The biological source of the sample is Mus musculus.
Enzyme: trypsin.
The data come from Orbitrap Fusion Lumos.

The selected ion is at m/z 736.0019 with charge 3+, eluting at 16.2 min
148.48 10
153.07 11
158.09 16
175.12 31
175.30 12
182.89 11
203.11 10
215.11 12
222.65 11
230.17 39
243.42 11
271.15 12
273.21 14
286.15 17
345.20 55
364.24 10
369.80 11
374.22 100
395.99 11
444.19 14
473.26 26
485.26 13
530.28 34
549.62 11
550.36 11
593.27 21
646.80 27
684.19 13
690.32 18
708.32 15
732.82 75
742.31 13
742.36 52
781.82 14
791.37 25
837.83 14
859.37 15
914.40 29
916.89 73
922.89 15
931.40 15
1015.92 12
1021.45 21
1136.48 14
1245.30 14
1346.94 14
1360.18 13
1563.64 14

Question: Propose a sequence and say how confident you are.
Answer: {"[TMT6plex]-DQGPDGDRDTETGSGDAAGR": 0.99}

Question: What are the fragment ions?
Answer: y1-NH3 at 158.09, y1 at 175.12, y2-NH3 at 215.11, intact tag at 230.17, y3-NH3 at 286.15, b1 at 345.20, y4 at 374.22, DGDR internal at 444.19, b2 at 473.26, b3 at 530.28, b9 2+ at 593.27, y13 2+ at 646.80, y8 at 690.32, b11 2+ at 708.32, y15 2+ at 732.82, b5 at 742.36, y16-NH3 2+ at 781.82, y9 at 791.37, b15 2+ at 859.37, b7 at 914.40, b16 2+ at 916.89, y19-NH3 2+ at 922.89, y19 2+ at 931.40, y11 at 1021.45, y12 at 1136.48